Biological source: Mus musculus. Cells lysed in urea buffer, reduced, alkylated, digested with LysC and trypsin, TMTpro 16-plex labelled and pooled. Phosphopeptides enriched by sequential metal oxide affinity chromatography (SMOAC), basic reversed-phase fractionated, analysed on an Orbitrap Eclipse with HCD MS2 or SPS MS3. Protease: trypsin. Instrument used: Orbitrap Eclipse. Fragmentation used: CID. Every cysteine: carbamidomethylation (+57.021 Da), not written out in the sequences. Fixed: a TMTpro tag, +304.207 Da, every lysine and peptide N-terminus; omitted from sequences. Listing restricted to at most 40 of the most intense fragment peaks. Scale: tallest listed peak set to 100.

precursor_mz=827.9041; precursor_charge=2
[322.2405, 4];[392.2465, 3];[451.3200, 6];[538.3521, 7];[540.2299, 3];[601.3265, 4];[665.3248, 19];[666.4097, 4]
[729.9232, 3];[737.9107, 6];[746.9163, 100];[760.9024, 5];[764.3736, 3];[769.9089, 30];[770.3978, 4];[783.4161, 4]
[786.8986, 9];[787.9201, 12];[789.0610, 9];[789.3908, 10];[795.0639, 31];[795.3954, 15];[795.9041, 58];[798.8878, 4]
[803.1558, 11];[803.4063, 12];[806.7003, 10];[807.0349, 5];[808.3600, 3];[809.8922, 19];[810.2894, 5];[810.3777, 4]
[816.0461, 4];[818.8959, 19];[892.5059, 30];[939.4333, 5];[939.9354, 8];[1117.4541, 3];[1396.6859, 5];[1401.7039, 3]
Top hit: SGM[Oxidation]S[Phospho]PEQSK (98%)
PTMs: oxidation on M3 and phosphorylation on S4 | Share of listed intensity explained: 30% | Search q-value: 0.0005 | Organism: Mus musculus | Order not fixed by the main ion series: G2-S4, P5-E6
Interpreted peaks: 392.25 [b1] | 451.32 [y1] | 538.35 [y2] | 665.32 [b4-98] | 666.41 [y3] | 795.90 [precursor-64^2] | 818.90 [precursor-18^2] | 892.51 [y5] | 1117.45 [b7]